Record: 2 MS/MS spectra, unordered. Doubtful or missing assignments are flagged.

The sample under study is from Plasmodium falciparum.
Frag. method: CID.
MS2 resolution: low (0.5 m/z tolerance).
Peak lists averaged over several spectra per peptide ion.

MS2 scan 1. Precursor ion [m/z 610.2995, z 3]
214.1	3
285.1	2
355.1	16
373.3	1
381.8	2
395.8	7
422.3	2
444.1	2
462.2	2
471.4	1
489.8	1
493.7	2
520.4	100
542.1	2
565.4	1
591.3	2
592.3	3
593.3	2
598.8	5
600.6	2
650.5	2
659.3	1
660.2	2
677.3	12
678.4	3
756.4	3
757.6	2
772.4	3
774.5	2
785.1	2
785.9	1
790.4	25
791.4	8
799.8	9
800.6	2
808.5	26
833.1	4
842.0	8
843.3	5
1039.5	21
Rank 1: NVTSQFIPVSS(ph)NNTLK (tentative, 50%) or NVTSQFIPVSSNNT(ph)LK (speculative, 35%) or NVTSQFIPVS(ph)SNNTLK (speculative, 15%)
Labelled peaks (top candidate): b(2) at 214.1; b(7)++ at 395.8; b(9)++ at 493.7; y(9)++ at 520.4; b(6) at 677.3; b(6) isotope at 678.4; y(6) at 756.4; b(7)-H2O at 772.4; b(7) at 790.4; b(7) isotope at 791.4; y(14)-H2O++ or y(14)-NH3++ at 799.8; y(14)++ at 808.5; b(15)-H2O++ at 833.1; b(15)++ at 842.0; y(7) at 843.3; y(9) at 1039.5

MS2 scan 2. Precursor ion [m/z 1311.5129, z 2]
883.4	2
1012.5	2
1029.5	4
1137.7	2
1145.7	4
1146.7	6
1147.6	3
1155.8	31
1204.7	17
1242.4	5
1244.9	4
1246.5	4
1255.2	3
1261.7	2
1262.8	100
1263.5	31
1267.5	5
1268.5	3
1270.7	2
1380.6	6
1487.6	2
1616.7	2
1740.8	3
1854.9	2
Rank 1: VDTRES(ph)DEDDLMENEQWTDSK (tentative, 55%) or VDT(ph)RESDEDDLMENEQWTDSK (tentative, 40%)
Labelled peaks (top candidate): b(7) at 883.4; b(9)-H3PO4 at 1029.5; b(18)++ at 1137.7; y(19)-H3PO4++ at 1155.8; y(19)++ at 1204.7; b(10) at 1242.4; precursor-H3PO4++ at 1262.8; y(10) at 1267.5; y(10) isotope at 1268.5; y(11) at 1380.6